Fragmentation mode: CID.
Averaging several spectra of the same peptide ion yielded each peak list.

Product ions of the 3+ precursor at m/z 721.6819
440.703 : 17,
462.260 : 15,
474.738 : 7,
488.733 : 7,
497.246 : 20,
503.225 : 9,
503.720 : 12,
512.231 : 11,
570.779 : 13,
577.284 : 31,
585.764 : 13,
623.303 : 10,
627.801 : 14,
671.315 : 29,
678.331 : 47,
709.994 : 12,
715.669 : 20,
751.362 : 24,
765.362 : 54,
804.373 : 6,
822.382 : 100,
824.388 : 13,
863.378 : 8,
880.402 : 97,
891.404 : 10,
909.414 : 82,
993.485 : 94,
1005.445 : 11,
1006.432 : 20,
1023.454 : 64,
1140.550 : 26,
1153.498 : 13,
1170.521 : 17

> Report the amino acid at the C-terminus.
Arginine (R)

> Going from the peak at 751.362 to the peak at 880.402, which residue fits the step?
Spacing 129.040 -> glutamate (E), residue mass 129.043.

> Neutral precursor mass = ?
The neutral mass is 2162.024 Da, from (m/z − 1.00728) × 3.

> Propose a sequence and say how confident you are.
GLLHSDQELFNSGSTDSTVR [99%]

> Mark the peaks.
462.260: y4
577.284: y5
678.331: y6
765.362: y7
822.382: y8
909.414: y9
1023.454: y10
512.231: y10++
1170.521: y11
585.764: y11++
623.303: b6
751.362: b7
880.402: b8
440.703: b8++
993.485: b9
497.246: b9++
1140.550: b10
570.779: b10++
627.801: b11++
671.315: b12++
804.373: y8-H2O
891.404: y9-H2O
1005.445: y10-H2O
1006.432: y10-NH3
503.225: y10-H2O++
503.720: y10-NH3++
1153.498: y11-NH3
863.378: b8-NH3
488.733: b9-NH3++
715.669: precursor-H2O+++